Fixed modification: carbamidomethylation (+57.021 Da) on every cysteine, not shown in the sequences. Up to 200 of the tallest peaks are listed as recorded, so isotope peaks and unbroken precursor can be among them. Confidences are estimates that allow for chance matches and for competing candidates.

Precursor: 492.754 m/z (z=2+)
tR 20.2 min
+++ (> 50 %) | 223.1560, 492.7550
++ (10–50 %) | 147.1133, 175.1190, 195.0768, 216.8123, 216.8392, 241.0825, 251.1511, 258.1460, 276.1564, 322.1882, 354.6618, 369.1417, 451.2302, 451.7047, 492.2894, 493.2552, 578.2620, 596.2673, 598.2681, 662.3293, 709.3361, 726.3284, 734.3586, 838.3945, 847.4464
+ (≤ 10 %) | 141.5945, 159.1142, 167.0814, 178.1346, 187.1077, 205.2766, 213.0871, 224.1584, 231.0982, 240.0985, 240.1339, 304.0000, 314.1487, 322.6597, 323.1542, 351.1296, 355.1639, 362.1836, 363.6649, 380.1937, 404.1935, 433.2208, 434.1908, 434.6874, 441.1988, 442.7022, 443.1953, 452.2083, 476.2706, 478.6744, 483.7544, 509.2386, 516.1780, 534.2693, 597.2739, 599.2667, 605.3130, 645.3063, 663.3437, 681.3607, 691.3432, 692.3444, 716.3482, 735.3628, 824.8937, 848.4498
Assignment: HIEESIEK
Reliability: 99%
Intensity explained: 53%
Protein match: Glutamine synthetase (glulb, Q7ZVF2)
Organism: Danio rerio
Precursor neutral mass: 983.493 Da
Peaks accounted for: 147.1133 is y1, 223.1560 is a2, 224.1584 is a2 isotope, 251.1511 is b2, 258.1460 is y2-H2O, 276.1564 is y2, 362.1836 is b3-H2O, 380.1937 is b3, 476.2706 is y4, 483.7544 is prec-H2O^2, 492.7550 is prec^2, 493.2552 is prec^2 isotope, 509.2386 is b4, 578.2620 is b5-H2O, 596.2673 is b5, 597.2739 is b5 isotope, 605.3130 is y5, 691.3432 is b6-H2O, 692.3444 is b6-H2O isotope, 716.3482 is y6-H2O, 734.3586 is y6, 735.3628 is y6 isotope, 838.3945 is b7, 847.4464 is y7, 848.4498 is y7 isotope

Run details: The specimen is from Danio rerio. Sample conditions: material: photoreceptor outer segments (retina); genotype: bbs1 knockout; time: adult, 5 months; extract: sucrose gradient enriched outer segments. For digestion, trypsin was used. Note that the data were acquired on Q Exactive HF with HCD fragmentation.